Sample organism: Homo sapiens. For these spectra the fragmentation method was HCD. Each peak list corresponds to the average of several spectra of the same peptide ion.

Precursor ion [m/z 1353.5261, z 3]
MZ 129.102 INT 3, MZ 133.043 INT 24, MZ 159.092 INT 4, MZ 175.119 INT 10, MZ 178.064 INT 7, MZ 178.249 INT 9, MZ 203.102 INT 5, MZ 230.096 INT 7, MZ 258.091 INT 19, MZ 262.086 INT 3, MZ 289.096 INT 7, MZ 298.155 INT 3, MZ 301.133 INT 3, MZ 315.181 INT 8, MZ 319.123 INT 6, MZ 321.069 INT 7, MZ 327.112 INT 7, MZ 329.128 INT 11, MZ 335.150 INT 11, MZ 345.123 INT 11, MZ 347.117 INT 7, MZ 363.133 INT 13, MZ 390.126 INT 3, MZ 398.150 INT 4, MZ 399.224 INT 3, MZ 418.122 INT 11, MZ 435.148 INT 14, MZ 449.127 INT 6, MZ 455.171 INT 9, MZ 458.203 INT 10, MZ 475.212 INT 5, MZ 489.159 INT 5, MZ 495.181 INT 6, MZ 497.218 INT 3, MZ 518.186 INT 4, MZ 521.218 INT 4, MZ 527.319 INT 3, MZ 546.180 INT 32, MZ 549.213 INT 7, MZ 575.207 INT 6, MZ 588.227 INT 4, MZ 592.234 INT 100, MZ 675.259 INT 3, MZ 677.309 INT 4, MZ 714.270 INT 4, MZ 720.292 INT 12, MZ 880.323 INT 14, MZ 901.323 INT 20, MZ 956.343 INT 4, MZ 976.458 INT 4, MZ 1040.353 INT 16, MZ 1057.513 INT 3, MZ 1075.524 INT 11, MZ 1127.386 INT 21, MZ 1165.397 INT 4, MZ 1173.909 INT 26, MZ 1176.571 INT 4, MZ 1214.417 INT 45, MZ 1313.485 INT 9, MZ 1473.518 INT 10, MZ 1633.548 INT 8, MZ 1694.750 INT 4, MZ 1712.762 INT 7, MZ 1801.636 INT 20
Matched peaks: 592.234 y4+, 1214.417 y9+, 546.180 internal PC(+57.02)C(+57.02)Q, 1173.909 y18++, 133.043 immonium C(cam), 1127.386 y8+, 901.323 y14++, 1801.636 y14+, 258.091 internal PC(+57.02), 1040.353 y7+, 880.323 y6+, 363.133 b3+, 720.292 y5+, 1075.524 b9+, 329.128 internal PAC(+57.02), 418.122 internal PC(+57.02)C(+57.02), 345.123 b3-H2O+, 335.150 y2+, 1473.518 y11+, 175.119 y1+, 1313.485 y10+, 1633.548 y12+, 315.181 internal WK, 549.213 b4+, 289.096 internal C(+57.02)Q, 1712.762 b15+, 321.069 internal C(+57.02)C(+57.02), 347.117 internal C(+57.02)W, 230.096 internal PC(+57.02)-CO, 449.127 internal C(+57.02)C(+57.02)Q, 319.123 internal C(+57.02)W-CO, 495.181 y3+, 575.207 y4-NH3+, 489.159 internal PAC(+57.02)C(+57.02), 203.102 b2+, 475.212 internal C(+57.02)WK, 714.270 internal PC(+57.02)C(+57.02)QPA, 956.343 y15-H2O++, 1176.571 b10+, 521.218 a4+, 588.227 internal PAC(+57.02)C(+57.02)V, 677.309 b5+, 1694.750 b15-H2O+, 1165.397 y18-NH3++, 976.458 b8+, 159.092 immonium W, 399.224 internal PTTV, 262.086 internal TC(+57.02), 1057.513 b9-H2O+, 675.259 internal PAC(+57.02)C(+57.02)VS
Proposed peptides:
1. TTC(+57.02)WKPTTVTTC(+57.02)SSTPC(+57.02)C(+57.02)QPAC(+57.02)C(+57.02)VSSC(+57.02)C(+57.02)QPC(+57.02)C(+57.02)R 0.99
Molecular formula: C156H252N50O57S10
Bonds covered: 21 of 32
Source protein: Keratin-associated protein 9-2 (KRTAP9-2, Q9BYQ4)